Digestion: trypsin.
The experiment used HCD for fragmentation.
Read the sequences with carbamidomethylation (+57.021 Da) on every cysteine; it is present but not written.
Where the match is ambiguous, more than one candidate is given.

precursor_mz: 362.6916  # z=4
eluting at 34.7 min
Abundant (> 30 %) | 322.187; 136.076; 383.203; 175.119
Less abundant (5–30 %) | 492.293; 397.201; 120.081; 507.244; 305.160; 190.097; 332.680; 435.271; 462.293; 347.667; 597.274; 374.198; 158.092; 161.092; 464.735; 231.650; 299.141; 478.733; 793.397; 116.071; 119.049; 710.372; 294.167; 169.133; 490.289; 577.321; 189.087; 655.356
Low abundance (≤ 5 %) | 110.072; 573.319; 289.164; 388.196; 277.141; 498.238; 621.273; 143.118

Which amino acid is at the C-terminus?
Arginine, R.

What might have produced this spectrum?
TSDHRPVYGLFR (confidence 0.99)

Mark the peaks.
110.07 -> Imm-H, 120.08 -> Imm-F, 136.08 -> Imm-Y, 158.09 -> y1-NH3, 161.09 -> a2, 175.12 -> y1, 189.09 -> b2, 294.17 -> internal-HR, 299.14 -> b5++, 305.16 -> y2-NH3, 322.19 -> y2, 347.67 -> b6++, 388.20 -> b7-H2O++, 397.20 -> b7++, 435.27 -> y3, 478.73 -> b8++, 490.29 -> internal-HRPV, 492.29 -> y4, 498.24 -> b9-H2O++, 507.24 -> b9++, 597.27 -> b5, 655.36 -> y5, 793.40 -> b7

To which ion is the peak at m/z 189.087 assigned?
At m/z 189.087 the ion is b2, which denotes the first 2 residues (TS), charge 1+.

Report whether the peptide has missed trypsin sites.
Zero.

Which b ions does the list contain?
b2, b5, b6, b7, b8 and b9.

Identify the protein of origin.
Phosphatidylinositol polyphosphate 5-phosphatase type IV (INPP5E, Q9NRR6), residues 581 to 592.